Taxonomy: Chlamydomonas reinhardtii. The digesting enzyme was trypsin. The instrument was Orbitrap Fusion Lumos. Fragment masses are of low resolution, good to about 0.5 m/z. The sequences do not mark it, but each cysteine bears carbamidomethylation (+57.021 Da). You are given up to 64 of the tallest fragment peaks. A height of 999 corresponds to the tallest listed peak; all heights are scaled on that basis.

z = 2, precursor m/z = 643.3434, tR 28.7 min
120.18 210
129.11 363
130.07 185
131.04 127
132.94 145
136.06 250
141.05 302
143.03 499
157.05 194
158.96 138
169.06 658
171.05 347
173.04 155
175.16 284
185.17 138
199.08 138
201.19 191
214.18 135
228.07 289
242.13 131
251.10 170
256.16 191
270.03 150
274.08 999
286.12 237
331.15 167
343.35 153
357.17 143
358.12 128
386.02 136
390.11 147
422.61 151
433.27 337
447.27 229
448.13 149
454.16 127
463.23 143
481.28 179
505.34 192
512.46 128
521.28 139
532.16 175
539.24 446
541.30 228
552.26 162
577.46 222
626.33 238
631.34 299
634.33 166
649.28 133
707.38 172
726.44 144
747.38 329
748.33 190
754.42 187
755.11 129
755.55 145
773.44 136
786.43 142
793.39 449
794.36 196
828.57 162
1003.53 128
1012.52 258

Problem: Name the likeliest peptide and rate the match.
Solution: GLDFVKSPPAPAS, 99%

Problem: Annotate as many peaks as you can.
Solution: 120.18 [F immonium] | 143.03 [a2] | 171.05 [b2] | 274.08 [y3] | 286.12 [b3] | 433.27 [b4] | 521.28 [y6-H2O] | 532.16 [b5] | 539.24 [y6] | 626.33 [y7] | 634.33 [precursor-H2O++] | 747.38 [b7] | 748.33 [b7 M+1] | 754.42 [y8] | 1012.52 [b10]